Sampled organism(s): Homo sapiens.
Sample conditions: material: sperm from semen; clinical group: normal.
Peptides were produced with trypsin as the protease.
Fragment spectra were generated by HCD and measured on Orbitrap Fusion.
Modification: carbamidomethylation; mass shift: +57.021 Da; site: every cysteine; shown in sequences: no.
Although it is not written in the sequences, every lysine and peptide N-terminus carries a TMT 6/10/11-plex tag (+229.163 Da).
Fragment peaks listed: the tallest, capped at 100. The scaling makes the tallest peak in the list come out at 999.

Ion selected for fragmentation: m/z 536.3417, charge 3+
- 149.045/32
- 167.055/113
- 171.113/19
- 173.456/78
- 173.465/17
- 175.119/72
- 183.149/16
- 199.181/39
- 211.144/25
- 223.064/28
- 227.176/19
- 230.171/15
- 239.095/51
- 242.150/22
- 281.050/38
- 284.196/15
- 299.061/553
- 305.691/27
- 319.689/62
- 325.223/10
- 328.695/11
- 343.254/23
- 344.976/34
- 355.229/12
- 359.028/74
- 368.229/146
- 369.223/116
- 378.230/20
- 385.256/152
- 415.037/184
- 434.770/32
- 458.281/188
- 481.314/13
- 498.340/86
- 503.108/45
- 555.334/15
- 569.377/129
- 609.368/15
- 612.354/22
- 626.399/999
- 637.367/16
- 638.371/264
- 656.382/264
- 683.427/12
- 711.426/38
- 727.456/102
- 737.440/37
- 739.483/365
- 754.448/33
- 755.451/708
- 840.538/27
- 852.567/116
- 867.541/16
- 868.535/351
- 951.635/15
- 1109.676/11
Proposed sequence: IDPTVLLGALPLR
Estimated probability: 99%
Calculated monoisotopic mass: 1606.0021 Da
Matched intensity: 72%
Species: Homo sapiens
Precursor neutral mass: 1606.003 Da
Fragment matches:
ion	m/z
internal-LG	171.113
y1	175.119
internal-LP-CO	183.149
internal-LL-CO	199.181
internal-LP	211.144
internal-LL	227.176
whole tag	230.171
internal-LGA	242.150
internal-LLG	284.196
b1	343.254
y3-NH3	368.229
y3	385.256
b2	458.281
y4-NH3	481.314
y4	498.340
b3	555.334
y5	569.377
y6-NH3	609.368
y6	626.399
b4-H2O	638.371
b4	656.382
a5	727.456
b5-H2O	737.440
y7	739.483
b5	755.451
a6	840.538
y8	852.567
b6	868.535
y9	951.635
b9	1109.676